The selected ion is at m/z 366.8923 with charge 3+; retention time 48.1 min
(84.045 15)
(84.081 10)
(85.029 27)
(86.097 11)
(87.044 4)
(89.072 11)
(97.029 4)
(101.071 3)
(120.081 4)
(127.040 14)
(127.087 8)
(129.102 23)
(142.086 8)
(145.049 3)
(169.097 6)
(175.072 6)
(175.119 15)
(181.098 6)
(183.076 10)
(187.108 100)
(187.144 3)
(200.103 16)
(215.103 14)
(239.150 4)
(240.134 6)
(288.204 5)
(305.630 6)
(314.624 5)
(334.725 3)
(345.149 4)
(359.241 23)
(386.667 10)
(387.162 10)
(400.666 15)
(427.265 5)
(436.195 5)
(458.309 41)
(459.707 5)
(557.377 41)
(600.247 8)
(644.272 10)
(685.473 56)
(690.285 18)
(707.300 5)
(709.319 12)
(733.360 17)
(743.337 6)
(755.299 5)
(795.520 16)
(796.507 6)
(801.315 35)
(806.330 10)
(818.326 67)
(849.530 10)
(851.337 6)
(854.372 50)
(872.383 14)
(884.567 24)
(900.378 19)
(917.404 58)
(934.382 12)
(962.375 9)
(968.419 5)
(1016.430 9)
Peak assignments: {"84.045": "immonium Q-NH3", "84.081": "immonium K-NH3", "86.097": "immonium L/I", "101.071": "immonium Q", "175.119": "y1", "187.108": "a2", "215.103": "b2", "288.204": "y2", "334.725": "y6-NH3++", "359.241": "y3", "427.265": "internal VAQK", "458.309": "y4", "557.377": "y5", "685.473": "y6", "796.507": "y7-NH3", "884.567": "y8"}
Peptide call: DVAQKVVALR [99%]
Formula: C48H87N15O14
Calculated mass: 1097.6557 Da
Precursor error: -0.6 ppm
Bonds covered: 7 of 9
Protein: Arf-GAP with GTPase, ANK repeat and PH domain-containing protein 3 (AGAP3, Q96P47)
Neutral mass: 1097.655 Da
Order taken from the database: D1-V2, A3-Q4

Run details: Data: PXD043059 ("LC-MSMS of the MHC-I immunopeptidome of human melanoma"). Taxonomy: Homo sapiens. The sample: extract: MHC class I immunoprecipitated peptides. Protease digestion: not performed. Measured on orbitrap.